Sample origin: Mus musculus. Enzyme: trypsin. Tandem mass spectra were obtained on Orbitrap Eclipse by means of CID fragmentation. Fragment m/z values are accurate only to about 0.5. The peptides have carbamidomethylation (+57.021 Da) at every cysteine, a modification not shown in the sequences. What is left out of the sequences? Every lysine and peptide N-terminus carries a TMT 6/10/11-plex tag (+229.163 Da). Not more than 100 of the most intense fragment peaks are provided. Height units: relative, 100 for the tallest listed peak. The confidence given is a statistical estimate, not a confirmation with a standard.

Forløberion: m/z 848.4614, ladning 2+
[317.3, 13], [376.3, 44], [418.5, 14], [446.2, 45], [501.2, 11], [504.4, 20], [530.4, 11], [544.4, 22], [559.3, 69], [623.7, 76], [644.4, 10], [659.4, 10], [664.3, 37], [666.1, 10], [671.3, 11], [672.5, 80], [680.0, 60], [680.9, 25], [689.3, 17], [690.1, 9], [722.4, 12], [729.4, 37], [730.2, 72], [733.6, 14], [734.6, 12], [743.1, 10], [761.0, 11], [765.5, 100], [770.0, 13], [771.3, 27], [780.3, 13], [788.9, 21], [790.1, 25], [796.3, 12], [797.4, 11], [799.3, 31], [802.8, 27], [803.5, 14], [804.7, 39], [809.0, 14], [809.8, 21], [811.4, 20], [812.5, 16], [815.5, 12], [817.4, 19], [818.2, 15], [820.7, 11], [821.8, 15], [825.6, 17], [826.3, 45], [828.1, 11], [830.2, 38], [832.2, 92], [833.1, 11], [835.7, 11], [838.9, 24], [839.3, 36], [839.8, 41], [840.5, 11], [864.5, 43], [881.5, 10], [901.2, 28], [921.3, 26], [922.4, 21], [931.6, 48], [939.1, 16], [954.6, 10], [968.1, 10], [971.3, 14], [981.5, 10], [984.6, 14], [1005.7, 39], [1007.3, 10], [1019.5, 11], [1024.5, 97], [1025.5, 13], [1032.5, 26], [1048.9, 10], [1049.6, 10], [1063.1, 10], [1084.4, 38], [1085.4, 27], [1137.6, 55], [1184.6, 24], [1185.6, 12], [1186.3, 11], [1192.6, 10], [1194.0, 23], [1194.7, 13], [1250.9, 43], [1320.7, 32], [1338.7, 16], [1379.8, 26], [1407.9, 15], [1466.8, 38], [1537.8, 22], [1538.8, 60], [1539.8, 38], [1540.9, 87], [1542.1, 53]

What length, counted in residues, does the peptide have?
The peptide is 10 residues long.

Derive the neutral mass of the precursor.
Using (m/z − 1.00728) × 2, the mass is 1694.908 Da.

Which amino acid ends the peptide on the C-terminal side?
Lysine, written K.

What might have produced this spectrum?
#1 SELLCVTCQK [almost certain, 99%]

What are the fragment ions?
m/z 317.3: b(1)
m/z 376.3: y(1)
m/z 446.2: b(2)
m/z 504.4: y(2)
m/z 559.3: b(3)
m/z 644.4: a(4)
m/z 664.3: y(3)
m/z 672.5: b(4)
m/z 765.5: y(4)
m/z 839.8: parent-18(2+)
m/z 864.5: y(5)
m/z 931.6: b(6)
m/z 1024.5: y(6)
m/z 1025.5: y(6) iso1
m/z 1032.5: b(7)
m/z 1137.6: y(7)
m/z 1192.6: b(8)
m/z 1320.7: b(9)
m/z 1379.8: y(9)

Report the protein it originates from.
Zinc finger and SCAN domain containing protein 4C (Zscan4c, Q80VJ6), residues 422 to 431; number of other genes with the same peptide: 4.

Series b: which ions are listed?
b1, b2, b3, b4, b6, b7, b8 and b9.

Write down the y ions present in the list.
y1, y2, y3, y4, y5, y6, y7 and y9.